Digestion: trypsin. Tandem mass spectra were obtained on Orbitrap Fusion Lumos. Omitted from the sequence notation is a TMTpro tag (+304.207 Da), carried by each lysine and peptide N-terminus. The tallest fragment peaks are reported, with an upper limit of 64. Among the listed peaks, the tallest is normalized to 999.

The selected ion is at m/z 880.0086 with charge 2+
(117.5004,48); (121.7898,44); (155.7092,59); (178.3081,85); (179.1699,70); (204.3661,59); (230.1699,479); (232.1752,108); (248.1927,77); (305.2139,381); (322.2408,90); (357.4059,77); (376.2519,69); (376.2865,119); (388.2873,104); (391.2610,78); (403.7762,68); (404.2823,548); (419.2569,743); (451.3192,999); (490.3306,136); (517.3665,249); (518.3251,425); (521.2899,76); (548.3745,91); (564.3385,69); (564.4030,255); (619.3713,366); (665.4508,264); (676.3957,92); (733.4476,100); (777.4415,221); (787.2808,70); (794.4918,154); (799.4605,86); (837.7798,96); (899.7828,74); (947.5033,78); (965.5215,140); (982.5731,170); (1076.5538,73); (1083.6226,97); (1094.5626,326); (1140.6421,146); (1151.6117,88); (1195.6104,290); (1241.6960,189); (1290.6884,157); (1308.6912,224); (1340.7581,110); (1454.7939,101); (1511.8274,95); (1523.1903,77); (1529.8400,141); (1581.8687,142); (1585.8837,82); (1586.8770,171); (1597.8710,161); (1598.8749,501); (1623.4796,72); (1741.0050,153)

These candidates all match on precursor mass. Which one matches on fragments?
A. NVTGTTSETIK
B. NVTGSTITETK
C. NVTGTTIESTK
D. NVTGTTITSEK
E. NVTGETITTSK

Option A: NVTGTTSETIK.

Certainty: 99%
Ions assigned:
451.3192: y1
564.4030: y2
665.4508: y3
794.4918: y4
982.5731: y6
1083.6226: y7
1140.6421: y8
1241.6960: y9
1340.7581: y10
419.2569: b1
518.3251: b2
619.3713: b3
676.3957: b4
777.4415: b5
965.5215: b7
1094.5626: b8
1195.6104: b9
1308.6912: b10
947.5033: b7-18
1076.5538: b8-18
1290.6884: b10-18
391.2610: a1
490.3306: a2
305.2139: intact tag